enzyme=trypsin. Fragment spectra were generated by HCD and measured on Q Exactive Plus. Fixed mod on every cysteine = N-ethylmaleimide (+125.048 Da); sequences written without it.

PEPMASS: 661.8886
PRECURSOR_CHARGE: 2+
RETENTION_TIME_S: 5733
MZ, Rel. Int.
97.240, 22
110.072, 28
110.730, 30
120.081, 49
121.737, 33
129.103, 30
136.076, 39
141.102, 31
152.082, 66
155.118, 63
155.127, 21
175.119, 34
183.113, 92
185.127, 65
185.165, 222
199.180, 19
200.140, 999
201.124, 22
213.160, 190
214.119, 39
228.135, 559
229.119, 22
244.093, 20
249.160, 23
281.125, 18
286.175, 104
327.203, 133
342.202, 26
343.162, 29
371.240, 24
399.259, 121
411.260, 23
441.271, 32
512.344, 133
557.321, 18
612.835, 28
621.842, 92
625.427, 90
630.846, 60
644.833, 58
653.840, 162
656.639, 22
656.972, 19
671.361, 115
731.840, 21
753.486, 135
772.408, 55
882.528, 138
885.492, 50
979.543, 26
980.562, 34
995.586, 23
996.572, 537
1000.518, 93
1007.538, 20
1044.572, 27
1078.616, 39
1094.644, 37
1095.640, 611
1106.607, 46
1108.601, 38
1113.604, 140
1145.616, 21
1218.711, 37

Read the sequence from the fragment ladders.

In neutral form, the 2+ precursor at m/z 661.8886 has a mass of 1321.763 Da.

y ladder as read from the C-terminus, with water plus a proton (19.018) as the base:
y1 185.127: +166.109 = R(+10.01)
y2 286.175: +101.048 = T
y3 399.259: +113.084 = L/I
y4 512.344: +113.085 = L/I
y5 625.427: +113.083 = L/I
y6 753.486: +128.059 = Q
y7 882.528: +129.042 = E
y8 996.572: +114.044 = N
y9 1095.640: +99.068 = V
Remaining mass between the last y ion and MH+: 227.13 = tentatively A + R, or L/I + N, or Q + V, order unknown

Start at 1.007 (a proton) and follow the b series from the N-terminus:
b2 228.135: +227.128 = tentatively A + R, or L/I + N, or Q + V, order unknown
b3 327.203: +99.068 = V

Putting the steps together: <227.128>VNEQLLLTR[Label:13C(6)15N(4)]. This is not a full sequence. Any L could be I.

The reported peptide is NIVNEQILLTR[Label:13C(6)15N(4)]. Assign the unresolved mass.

227.128 Da is NI, whose residues add up to 227.127.
The peptide's calculated mass is 1321.759 Da.

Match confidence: secure, 99%
Fragment assignments: 185.127 y1 | 185.165 int IV-CO | 200.140 a2 | 213.160 int IV | 214.119 int VN | 228.135 b2 | 244.093 int NE | 286.175 y2 | 327.203 b3 | 343.162 int VNE | 399.259 y3 | 512.344 y4 | 625.427 y5 | 753.486 y6 | 882.528 y7 | 979.543 y8-NH3 | 996.572 y8 | 1078.616 y9-NH3 | 1095.640 y9